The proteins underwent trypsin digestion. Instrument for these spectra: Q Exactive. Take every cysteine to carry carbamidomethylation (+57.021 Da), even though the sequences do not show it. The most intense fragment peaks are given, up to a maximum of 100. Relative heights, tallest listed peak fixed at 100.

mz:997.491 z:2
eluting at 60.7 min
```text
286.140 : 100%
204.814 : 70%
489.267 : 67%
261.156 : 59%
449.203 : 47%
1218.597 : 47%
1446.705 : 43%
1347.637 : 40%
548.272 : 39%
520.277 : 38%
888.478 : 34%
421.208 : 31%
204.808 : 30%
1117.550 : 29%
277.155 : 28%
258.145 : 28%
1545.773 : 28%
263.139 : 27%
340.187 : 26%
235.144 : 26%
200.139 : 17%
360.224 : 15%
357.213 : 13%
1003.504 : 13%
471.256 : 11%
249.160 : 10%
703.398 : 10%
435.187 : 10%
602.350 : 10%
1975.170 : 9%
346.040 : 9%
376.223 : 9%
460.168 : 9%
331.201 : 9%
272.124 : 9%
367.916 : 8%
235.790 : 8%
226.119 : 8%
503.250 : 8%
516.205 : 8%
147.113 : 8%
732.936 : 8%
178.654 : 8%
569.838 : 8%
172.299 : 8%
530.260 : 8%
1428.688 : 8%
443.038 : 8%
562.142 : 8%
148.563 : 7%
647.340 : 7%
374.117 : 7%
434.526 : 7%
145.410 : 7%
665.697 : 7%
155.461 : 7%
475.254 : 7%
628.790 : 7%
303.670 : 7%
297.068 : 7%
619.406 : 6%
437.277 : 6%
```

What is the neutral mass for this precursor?
Subtract 1.00728 from the m/z and multiply the result by 2: 1992.967 Da.

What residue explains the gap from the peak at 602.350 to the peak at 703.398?
A residue mass of 101.048, that of threonine (T), matches the observed gap of 101.048.

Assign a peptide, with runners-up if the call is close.
GDIYVVETNDGQTIEVNK
Estimated probability: 0.99

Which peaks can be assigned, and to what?
y1 = 147.113, internal YV-CO = 235.144, internal IY-CO = 249.160, a3 = 258.145, y2 = 261.156, internal YV = 263.139, internal IY = 277.155, b3 = 286.140, y3 = 360.224, internal IYV = 376.223, a4 = 421.208, b4 = 449.203, internal ETND = 460.168, y4-H2O = 471.256, y4 = 489.267, a5 = 520.277, b5-H2O = 530.260, b5 = 548.272, y5 = 602.350, b6 = 647.340, y6 = 703.398, y8 = 888.478, y9 = 1003.504, y10 = 1117.550, y11 = 1218.597, y12 = 1347.637, y13-H2O = 1428.688, y13 = 1446.705, y14 = 1545.773